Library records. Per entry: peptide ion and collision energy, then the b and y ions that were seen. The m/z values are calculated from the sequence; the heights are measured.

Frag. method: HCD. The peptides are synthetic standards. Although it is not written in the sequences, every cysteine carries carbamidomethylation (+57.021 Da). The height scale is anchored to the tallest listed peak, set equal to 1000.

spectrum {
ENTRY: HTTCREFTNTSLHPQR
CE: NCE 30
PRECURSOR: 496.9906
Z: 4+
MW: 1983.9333
|| Ion m/z || rel. int. || Annotation ||
|| 175.119 || 89 || y1 ||
|| 200.619 || 88 || y3++ ||
|| 239.114 || 98 || b2 ||
|| 269.148 || 208 || y4++ ||
|| 303.178 || 32 || y2 ||
|| 325.690 || 25 || y5++ ||
|| 328.650 || 6 || b5++ ||
|| 369.206 || 19 || y6++ ||
|| 400.230 || 1000 || y3 ||
|| 419.730 || 18 || y7++ ||
|| 466.706 || 27 || b7++ ||
|| 476.752 || 27 || y8++ ||
|| 517.230 || 41 || b8++ ||
|| 527.275 || 20 || y9++ ||
|| 529.244 || 39 || b13+++ ||
|| 537.289 || 265 || y4 ||
|| 574.251 || 93 || b9++ ||
|| 582.950 || 130 || y14+++ ||
|| 600.810 || 11 || y10++ ||
|| 604.281 || 10 || b15+++ ||
|| 616.632 || 176 || y15+++ ||
|| 624.775 || 100 || b10++ ||
|| 650.373 || 62 || y5 ||
|| 665.331 || 8 || y11++ ||
|| 668.291 || 184 || b11++ ||
|| 724.833 || 77 || b12++ ||
|| 737.405 || 53 || y6 ||
|| 823.397 || 23 || y13++ ||
|| 838.453 || 22 || y7 ||
|| 952.496 || 8 || y8 ||
}

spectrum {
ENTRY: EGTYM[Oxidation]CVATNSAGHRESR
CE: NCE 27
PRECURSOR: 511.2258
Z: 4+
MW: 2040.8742
|| Ion m/z || rel. int. || Annotation ||
|| 175.119 || 19 || y1 ||
|| 262.151 || 55 || y2 ||
|| 371.191 || 18 || y6++ ||
|| 372.183 || 45 || y10+++ ||
|| 395.862 || 32 || y11+++ ||
|| 406.710 || 29 || y7++ ||
|| 450.226 || 99 || y8++ ||
|| 482.229 || 41 || y13+++ ||
|| 507.247 || 318 || y9++ ||
|| 531.240 || 56 || y14+++ ||
|| 557.771 || 592 || y10++ ||
|| 585.595 || 40 || y15+++ ||
|| 593.290 || 1000 || y11++ ||
|| 598.218 || 30 || b5 ||
|| 642.824 || 101 || y12++ ||
|| 722.839 || 89 || y13++ ||
|| 758.248 || 100 || b6 ||
}

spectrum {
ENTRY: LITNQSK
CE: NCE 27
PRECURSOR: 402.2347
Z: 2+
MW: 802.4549
|| Ion m/z || rel. int. || Annotation ||
|| 147.113 || 26 || y1 ||
|| 227.175 || 204 || b2 ||
|| 345.693 || 19 || y6++ ||
|| 577.294 || 1000 || y5 ||
|| 690.378 || 217 || y6 ||
}

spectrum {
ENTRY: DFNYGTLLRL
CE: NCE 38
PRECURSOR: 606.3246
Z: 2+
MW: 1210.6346
|| Ion m/z || rel. int. || Annotation ||
|| 132.102 || 56 || y1 ||
|| 263.103 || 479 || b2 ||
|| 288.203 || 262 || y2 ||
|| 377.146 || 188 || b3 ||
|| 401.287 || 249 || y3 ||
|| 514.371 || 221 || y4 ||
|| 540.209 || 22 || b4 ||
|| 615.419 || 213 || y5 ||
|| 672.440 || 1000 || y6 ||
|| 835.504 || 408 || y7 ||
|| 949.547 || 298 || y8 ||
|| 1080.547 || 5 || b9 ||
}

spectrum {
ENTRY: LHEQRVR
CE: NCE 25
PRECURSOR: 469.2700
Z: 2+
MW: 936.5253
|| Ion m/z || rel. int. || Annotation ||
|| 175.119 || 302 || y1 ||
|| 251.150 || 245 || b2 ||
|| 279.677 || 100 || y4++ ||
|| 344.198 || 28 || y5++ ||
|| 380.193 || 177 || b3 ||
|| 412.728 || 1000 || y6++ ||
|| 558.347 || 182 || y4 ||
|| 664.353 || 99 || b5 ||
|| 687.390 || 176 || y5 ||
|| 763.421 || 146 || b6 ||
|| 824.449 || 32 || y6 ||
}

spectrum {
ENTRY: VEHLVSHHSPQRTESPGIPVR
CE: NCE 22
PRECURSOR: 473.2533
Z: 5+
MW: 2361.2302
|| Ion m/z || rel. int. || Annotation ||
|| 175.119 || 26 || y1 ||
|| 186.124 || 389 || y3++ ||
|| 229.118 || 7 || b2 ||
|| 242.666 || 3 || y4++ ||
|| 274.187 || 44 || y2 ||
|| 319.703 || 4 || y6++ ||
|| 342.842 || 4 || b9+++ ||
|| 366.177 || 12 || b3 ||
|| 371.240 || 686 || y3 ||
|| 401.714 || 1 || b7++ ||
|| 446.249 || 2 || y12+++ ||
|| 470.243 || 14 || b8++ ||
|| 479.261 || 6 || b4 ||
|| 484.324 || 5 || y4 ||
|| 513.759 || 27 || b9++ ||
|| 541.346 || 8 || y5 ||
|| 546.610 || 4 || b14+++ ||
|| 566.633 || 2 || y15+++ ||
|| 575.620 || 64 || b15+++ ||
|| 578.330 || 3 || b5 ||
|| 595.643 || 4 || y16+++ ||
|| 607.971 || 5 || b16+++ ||
|| 626.978 || 1000 || b17+++ ||
|| 628.666 || 5 || y17+++ ||
|| 664.673 || 37 || b18+++ ||
|| 668.870 || 4 || y12++ ||
|| 802.421 || 2 || b7 ||
|| 819.411 || 2 || b14++ ||
|| 862.927 || 7 || b15++ ||
|| 939.964 || 73 || b17++ ||
|| 1026.512 || 1 || b9 ||
}